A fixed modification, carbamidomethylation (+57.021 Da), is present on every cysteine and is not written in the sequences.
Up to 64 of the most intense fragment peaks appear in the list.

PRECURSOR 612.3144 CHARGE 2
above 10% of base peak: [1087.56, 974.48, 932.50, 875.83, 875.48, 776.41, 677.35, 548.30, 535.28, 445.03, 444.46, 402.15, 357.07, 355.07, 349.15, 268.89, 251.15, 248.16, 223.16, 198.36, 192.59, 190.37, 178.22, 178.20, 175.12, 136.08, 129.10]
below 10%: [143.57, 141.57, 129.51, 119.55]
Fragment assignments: y_1 at 175.12 | y_3 at 548.30 | y_4 at 677.35 | y_5 at 776.41 | y_6 at 875.48 | y_7 at 932.50 | b_4 at 349.15 | Imm-Y at 136.08
Match: GAYGVVEK(+114.04)MR (0.99)
Mods: a diglycine remnant of ubiquitin on K8
Calculated mass: 1222.6128 Da
Error: +1.1 ppm
Matched intensity: 36%
Bond coverage: 6 of 9
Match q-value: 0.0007
Source protein: Dual specificity mitogen-activated protein kinase kinase 6 (MAP2K6, P52564)
Organism: Homo sapiens
Stretches of unproven order: G1-Y3, K8-M9

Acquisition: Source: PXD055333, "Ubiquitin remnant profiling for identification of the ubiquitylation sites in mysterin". The sample material stems from Homo sapiens. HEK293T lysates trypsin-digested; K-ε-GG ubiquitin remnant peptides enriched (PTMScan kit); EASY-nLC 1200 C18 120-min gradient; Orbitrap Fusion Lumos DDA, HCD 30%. Conditions of this sample: strain: HEK293T; material: cells; genotype: mysterin RING finger mutant (H4014N) overexpression; extract: K-ε-GG ubiquitin remnant peptide enrichment. Proteins were digested with trypsin. Peptides were fragmented with HCD and the spectra were recorded on Orbitrap Fusion Lumos.